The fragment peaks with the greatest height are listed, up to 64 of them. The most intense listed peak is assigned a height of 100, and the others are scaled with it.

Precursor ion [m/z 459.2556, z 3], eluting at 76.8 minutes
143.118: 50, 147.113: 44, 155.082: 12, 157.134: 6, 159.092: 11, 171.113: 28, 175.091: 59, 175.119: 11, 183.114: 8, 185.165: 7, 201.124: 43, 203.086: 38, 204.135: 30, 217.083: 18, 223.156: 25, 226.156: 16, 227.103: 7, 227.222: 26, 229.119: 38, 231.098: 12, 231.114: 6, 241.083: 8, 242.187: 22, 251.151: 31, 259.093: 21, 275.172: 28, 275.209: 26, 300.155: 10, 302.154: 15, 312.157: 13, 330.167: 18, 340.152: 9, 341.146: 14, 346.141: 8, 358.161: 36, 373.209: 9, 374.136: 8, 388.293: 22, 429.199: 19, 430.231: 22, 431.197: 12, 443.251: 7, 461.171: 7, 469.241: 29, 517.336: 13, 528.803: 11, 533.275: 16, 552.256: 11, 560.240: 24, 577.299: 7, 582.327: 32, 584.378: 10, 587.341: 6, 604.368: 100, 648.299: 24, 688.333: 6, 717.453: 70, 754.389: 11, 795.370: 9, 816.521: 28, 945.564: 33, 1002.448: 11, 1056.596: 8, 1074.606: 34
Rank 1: MAVEEVISELKK - very strong, 99%
Molecular formula: C60H106N14O20S
Calculated mass: 1374.7429 Da
Mass error: +1.5 ppm
Matched intensity: 67%
Bond coverage: 10 of 11
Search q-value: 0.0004
Protein match: 60 kDa heat shock protein, mitochondrial (hspd1, Q803B0)
Position in protein: 146-157
Measured neutral mass: 1374.745 Da
Peptide ends: one end was not made by the enzyme
Order not shown by the fragments: M1-A2
Explained peaks:
604.368  y5
717.453  y6
175.091  a2
143.118  internal-AV-CO
147.113  y1
201.124  internal-IS
203.086  b2
229.119  internal-VE
358.161  internal-VEE
1074.606  y9
945.564  y8
816.521  y7
171.113  internal-AV
275.209  y2
560.240  b5
242.187  internal-LK
388.293  y3
259.093  internal-EE
429.199  internal-AVEE
330.167  internal-ISE
217.083  internal-SE
302.154  b3
312.157  internal-ISE-H2O
517.336  y4
231.098  internal-EE-CO
431.197  b4
528.803  y9-H2O++
754.389  b7-H2O
300.155  internal-AVE
340.152  internal-VEE-H2O
1056.596  y9-H2O
241.083  internal-EE-H2O
183.114  internal-IS-H2O
443.251  internal-ISEL
587.341  y10++

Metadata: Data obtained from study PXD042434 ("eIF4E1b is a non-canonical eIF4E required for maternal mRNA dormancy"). Species: Danio rerio. The protein sample was treated with trypsin for digestion. Tandem mass spectra were obtained by HCD.